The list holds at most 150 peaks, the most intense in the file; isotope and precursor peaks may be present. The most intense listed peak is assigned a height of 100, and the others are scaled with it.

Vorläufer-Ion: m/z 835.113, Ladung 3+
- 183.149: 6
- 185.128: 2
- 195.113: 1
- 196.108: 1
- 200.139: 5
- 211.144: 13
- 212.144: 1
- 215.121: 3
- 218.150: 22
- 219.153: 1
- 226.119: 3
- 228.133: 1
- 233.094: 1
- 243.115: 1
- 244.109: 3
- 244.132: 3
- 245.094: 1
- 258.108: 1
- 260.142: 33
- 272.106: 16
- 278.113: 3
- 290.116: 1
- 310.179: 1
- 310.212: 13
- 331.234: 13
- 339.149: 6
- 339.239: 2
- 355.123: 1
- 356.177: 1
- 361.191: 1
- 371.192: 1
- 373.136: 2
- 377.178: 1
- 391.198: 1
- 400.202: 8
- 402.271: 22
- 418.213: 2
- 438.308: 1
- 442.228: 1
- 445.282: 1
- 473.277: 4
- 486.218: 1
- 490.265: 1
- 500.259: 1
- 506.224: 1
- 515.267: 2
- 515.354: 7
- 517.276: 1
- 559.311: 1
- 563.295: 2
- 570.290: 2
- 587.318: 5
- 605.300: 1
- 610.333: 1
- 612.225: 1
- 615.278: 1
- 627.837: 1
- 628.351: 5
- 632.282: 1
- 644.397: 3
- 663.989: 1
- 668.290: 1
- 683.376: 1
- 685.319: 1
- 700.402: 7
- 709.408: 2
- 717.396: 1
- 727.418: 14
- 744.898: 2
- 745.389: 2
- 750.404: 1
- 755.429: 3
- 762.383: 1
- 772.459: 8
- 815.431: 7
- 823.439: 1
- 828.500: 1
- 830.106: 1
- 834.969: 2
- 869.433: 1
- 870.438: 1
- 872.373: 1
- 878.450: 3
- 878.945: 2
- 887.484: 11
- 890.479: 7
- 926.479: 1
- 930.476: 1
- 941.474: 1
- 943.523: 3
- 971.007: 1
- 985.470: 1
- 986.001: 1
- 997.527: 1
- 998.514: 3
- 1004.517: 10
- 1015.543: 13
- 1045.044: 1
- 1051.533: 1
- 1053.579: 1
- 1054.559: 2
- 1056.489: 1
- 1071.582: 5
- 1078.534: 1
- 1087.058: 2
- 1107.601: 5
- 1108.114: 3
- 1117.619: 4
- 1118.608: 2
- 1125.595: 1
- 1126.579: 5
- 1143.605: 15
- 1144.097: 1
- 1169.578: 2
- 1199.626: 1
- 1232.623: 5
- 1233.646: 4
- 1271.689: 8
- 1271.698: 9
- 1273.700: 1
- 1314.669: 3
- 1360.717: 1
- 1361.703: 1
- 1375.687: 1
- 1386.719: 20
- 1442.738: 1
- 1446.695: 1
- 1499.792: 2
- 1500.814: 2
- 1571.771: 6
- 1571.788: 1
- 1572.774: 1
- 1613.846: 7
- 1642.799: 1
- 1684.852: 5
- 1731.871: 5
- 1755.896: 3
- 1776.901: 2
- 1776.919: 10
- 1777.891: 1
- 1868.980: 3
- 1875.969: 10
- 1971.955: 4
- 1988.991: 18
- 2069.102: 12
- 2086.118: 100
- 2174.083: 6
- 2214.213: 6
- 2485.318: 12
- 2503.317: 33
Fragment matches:
| m/z | ion |
|---|---|
| 2086.118 | y18 |
| 260.142 | int(MK) |
| 2503.317 | precursor |
| 218.150 | y2 |
| 402.271 | y4 |
| 1386.719 | y12 |
| 1988.991 | b17 |
| 272.106 | b3-18 |
| 1143.605 | y10 |
| 727.418 | b7 |
| 331.234 | y3 |
| 1015.543 | y9 |
| 211.144 | int(PI) |
| 310.212 | int(PIV) |
| 2069.102 | y18-17 |
| 887.484 | y8 |
| 1875.969 | y16 |
| 1776.919 | y15 |
| 1004.517 | b9 |
| 1271.698 | y11 |
| 772.459 | y7 |
| 400.202 | b4-18 |
| 1613.846 | y14 |
| 890.479 | b8 |
| 515.354 | y5 |
| 700.402 | int(PIVYNI) |
| 183.149 | int(PI-28) |
| 2214.213 | y19 |
| 1126.579 | y10-17 |
| 1731.871 | b15 |
| 587.318 | int(PIVYN) |
| 1232.623 | b11 |
| 200.139 | y2-18 |
| 628.351 | b6 |
| 1107.601 | y19^2 |
| 473.277 | int(PIVY) |
| 1117.619 | b10 |
| 1971.955 | b17-17 |
| 278.113 | int(YN) |
| 998.514 | y9-17 |
| 644.397 | y6 |
| 755.429 | y7-17 |
| 1499.792 | y13 |
| 185.128 | int(IA) |
| 1087.058 | b19^2 |
| 373.136 | int(DQE) |
| 563.295 | y10-18^2 |
| 418.213 | b4 |
| 515.267 | b5 |
| 744.898 | b13^2 |
| 709.408 | b7-18 |
| 339.239 | int(KPI) |
| 438.308 | int(KPIV) |
| 559.311 | b10^2 |
| 219.153 | y2+i |
| 1051.533 | b18^2 |
| 627.837 | y11-17^2 |
| 290.116 | b3 |
| 258.108 | int(QE) |
| 361.191 | int(TMK) |
| 442.228 | int(QEIA) |
| 1078.534 | b19-17^2 |
| 1125.595 | y10-18 |
| 490.265 | int(IVYN) |
| 930.476 | b16^2 |
| 986.001 | b17-18^2 |
| 506.224 | int(YNID) |
| 355.123 | int(DQE-18) |
| 997.527 | y9-18 |
| 610.333 | b6-18 |
| 371.192 | int(QEI) |
| 486.218 | int(DQEI) |
| 391.198 | int(YNI) |
| 233.094 | int(TM) |
| 1360.717 | b12 |
| 228.133 | int(NI) |
| 750.404 | y13^2 |
Plausible peptides:
* GTMKPIVYNIDKQQDQEIALAK 99%
Calculated mass: 2502.3152 Da
Matched intensity: 80%
Cleavages seen: 18 of 21
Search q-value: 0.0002
Protein: Adenosylhomocysteinase (ahcY1, A0A060HIF9)
Position in protein: 384-405
Species: Nitrososphaera viennensis
Measured neutral mass: 2502.317 Da
Order not fixed by the main ion series: G1-M3, A21-K22

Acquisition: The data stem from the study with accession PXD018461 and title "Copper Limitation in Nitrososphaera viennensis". Species of origin: Nitrososphaera viennensis EN76. Recorded for this sample: strain: EN76; material: cells; treatment: copper limitation (TETA chelator); time: 13 days; extract: TRIzol protein extract. Proteins were proteolysed with trypsin. Spectrometer: Q Exactive Plus. Fragment peaks have been charge-reduced to 1+ wherever their charge could be determined.